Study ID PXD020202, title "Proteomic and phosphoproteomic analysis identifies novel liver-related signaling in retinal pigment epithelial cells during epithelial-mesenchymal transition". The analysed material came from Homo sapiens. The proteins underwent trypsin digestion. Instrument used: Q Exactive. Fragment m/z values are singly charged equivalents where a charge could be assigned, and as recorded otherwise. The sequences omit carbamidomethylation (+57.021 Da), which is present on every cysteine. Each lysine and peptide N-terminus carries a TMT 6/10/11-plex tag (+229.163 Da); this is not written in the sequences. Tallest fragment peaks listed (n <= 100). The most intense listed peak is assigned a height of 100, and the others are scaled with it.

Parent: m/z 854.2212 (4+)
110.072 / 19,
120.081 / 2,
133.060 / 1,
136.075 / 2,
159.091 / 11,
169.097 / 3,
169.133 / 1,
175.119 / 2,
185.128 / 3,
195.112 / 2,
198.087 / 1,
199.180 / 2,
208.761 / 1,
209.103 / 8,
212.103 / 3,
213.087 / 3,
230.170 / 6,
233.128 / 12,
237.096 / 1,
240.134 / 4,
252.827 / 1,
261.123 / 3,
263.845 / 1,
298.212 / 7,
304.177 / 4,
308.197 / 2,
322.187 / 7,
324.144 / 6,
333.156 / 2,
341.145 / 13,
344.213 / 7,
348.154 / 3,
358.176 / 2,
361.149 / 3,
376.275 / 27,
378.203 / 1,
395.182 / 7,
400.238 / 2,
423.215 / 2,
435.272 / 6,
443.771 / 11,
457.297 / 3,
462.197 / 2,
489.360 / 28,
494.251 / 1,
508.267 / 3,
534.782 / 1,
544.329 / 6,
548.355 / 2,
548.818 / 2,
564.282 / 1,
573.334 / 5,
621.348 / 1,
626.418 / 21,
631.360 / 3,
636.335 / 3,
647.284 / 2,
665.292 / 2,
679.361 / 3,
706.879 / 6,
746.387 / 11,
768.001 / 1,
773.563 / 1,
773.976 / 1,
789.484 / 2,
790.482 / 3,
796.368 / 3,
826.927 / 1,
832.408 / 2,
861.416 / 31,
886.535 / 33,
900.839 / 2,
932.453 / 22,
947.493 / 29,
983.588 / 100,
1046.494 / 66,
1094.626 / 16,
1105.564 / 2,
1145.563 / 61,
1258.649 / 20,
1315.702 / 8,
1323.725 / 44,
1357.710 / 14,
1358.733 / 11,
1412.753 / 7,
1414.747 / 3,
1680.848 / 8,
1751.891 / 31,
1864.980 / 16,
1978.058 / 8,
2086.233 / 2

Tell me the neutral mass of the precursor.
The neutral mass is 3412.856 Da, from (m/z − 1.00728) × 4.

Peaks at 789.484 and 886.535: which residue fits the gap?
The observed gap, 97.051, agrees with the residue mass of proline (P), 97.053.

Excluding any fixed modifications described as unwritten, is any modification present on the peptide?
No, there is none to report.

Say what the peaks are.
* 110.072 = H immonium
* 136.075 = Y immonium
* 159.091 = W immonium
* 185.128 = AL internal
* 195.112 = PP internal
* 209.103 = HA internal
* 213.087 = PD internal
* 230.170 = whole tag
* 233.128 = PY-CO internal
* 261.123 = PY internal
* 298.212 = ALL internal
* 322.187 = HAL internal
* 324.144 = WH internal
* 341.145 = PDQ internal
* 344.213 = b1
* 358.176 = PPY internal
* 376.275 = y1
* 395.182 = WHA internal
* 423.215 = VWH internal
* 435.272 = HALL internal
* 443.771 = y5++
* 457.297 = b2
* 489.360 = y2
* 494.251 = VWHA internal
* 508.267 = WHAL internal
* 544.329 = b3
* 626.418 = y3
* 631.360 = b4
* 746.387 = b5
* 789.484 = y4
* 861.416 = b6
* 886.535 = y5
* 932.453 = b7
* 983.588 = y6
* 1046.494 = b8
* 1094.626 = y7-NH3
* 1145.563 = b9
* 1258.649 = b10
* 1323.725 = y9
* 1357.710 = b11
* 1680.848 = b13
* 1751.891 = b14
* 1864.980 = b15
* 1978.058 = b16

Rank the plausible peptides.
NLSSDDANVLVWHALLLPDQPPYHLK [0.99]

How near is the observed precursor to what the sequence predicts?
Theoretical m/z 854.2210; mass error +0.2 ppm.

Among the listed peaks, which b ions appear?
b1, b2, b3, b4, b5, b6, b7, b8, b9, b10, b11, b13, b14, b15 and b16.

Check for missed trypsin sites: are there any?
No missed sites.